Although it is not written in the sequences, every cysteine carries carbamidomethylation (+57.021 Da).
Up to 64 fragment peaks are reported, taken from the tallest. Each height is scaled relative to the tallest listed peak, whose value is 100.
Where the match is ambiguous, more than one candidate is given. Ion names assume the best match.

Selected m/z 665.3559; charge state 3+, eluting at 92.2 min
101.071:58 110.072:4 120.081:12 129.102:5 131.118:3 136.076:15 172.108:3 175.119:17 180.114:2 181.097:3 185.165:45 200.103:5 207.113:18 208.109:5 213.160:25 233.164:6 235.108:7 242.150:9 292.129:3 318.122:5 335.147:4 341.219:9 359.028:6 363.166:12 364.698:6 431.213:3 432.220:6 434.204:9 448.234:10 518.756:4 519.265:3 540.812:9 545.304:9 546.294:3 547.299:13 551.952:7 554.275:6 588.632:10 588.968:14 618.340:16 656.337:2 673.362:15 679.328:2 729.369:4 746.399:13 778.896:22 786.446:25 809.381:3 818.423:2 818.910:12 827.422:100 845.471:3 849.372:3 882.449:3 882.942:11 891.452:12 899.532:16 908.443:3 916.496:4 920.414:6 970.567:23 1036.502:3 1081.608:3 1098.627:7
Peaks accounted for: 175.119 -> y1 +R | 335.147 -> y2 +C | 448.234 -> y3 +I | 547.299 -> y4 +V | 618.340 -> y5 +A | 746.399 -> y6 +Q | 845.471 -> y7 +V | 916.496 -> y8 +A | 778.896 -> y13^2+ | 827.422 -> y14^2+ +P | 551.952 -> y14^3+ | 891.452 -> y15^2+ +Q | 213.160 -> b2 +VL | 341.219 -> b3 +Q | 318.122 -> y2-NH3 | 729.369 -> y6-NH3 | 818.423 -> y14-H2O^2+ | 818.910 -> y14-NH3^2+ | 882.449 -> y15-H2O^2+ | 882.942 -> y15-NH3^2+ | 185.165 -> a2 | 172.108 -> int(QA-CO) | 200.103 -> int(QA) | 242.150 -> int(LQ) | 101.071 -> Q immonium
Proposed peptides: {"VLQPPEREEAVQAVICR": "99%"}
Mods: only the fixed ones
Formula: C85H144N26O27S
Monoisotopic mass: 1993.0415 Da
Explained intensity: 58%
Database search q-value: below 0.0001
From protein: Uncharacterized protein (CHLRE_02g142126v5, A8JDK1)
Location: 126-142
Observed mass: 1993.046 Da
Residues the ladder does not order: V1-L2, P5-E9

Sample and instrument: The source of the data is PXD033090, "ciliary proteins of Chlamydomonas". The sample was obtained from Chlamydomonas reinhardtii. Cilia isolated by pH shock deciliation and sucrose gradient; RIPA lysis, acetone precipitation, reduction/alkylation, trypsin digestion in SDC; nano-LC C18 (EASY-nLC1200) on Q Exactive HF-X, DDA top 20 HCD; label-free quantification. Recorded for this sample: strain: 21gr (CC-1690, mt+); genotype: wild type; material: cilia. The proteins were cleaved with trypsin. The spectra were recorded with HCD fragmentation.